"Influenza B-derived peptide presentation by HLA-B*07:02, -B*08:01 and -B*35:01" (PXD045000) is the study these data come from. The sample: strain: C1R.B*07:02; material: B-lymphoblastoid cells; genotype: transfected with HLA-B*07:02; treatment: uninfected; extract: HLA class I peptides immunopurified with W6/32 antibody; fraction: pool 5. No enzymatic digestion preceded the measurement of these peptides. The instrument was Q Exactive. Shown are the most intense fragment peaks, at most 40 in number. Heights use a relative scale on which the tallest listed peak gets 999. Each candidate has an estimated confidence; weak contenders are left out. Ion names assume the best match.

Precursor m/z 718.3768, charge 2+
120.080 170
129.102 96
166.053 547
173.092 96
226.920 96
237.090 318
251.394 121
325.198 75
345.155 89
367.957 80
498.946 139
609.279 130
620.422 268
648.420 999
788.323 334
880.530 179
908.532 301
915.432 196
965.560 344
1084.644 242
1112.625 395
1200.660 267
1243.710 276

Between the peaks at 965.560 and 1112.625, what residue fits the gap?
The spacing comes out at 147.065. That corresponds to phenylalanine (F), residue mass 147.068.

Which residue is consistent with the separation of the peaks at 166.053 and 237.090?
Gap of 71.037 observed, consistent with residue mass 71.037 for alanine (A).

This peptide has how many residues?
It has 13 residues.

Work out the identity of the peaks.
648.420 b6, 166.053 y1, 1112.625 b10, 965.560 b9, 788.323 y7, 237.090 y2, 908.532 b8, 620.422 a6, 120.080 imm F, 173.092 y2-CH4SO, 325.198 b3

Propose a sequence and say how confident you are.
APRLPLPYGFSAM(ox) [confident]

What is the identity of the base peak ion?
The ion b6 accounts for m/z 648.420: the first 6 residues (APRLPL), charge 1+.

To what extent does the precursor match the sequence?
The calculated value is m/z 718.3738, and the resulting error is +4.2 ppm.

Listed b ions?
b3, b6, b8, b9 and b10.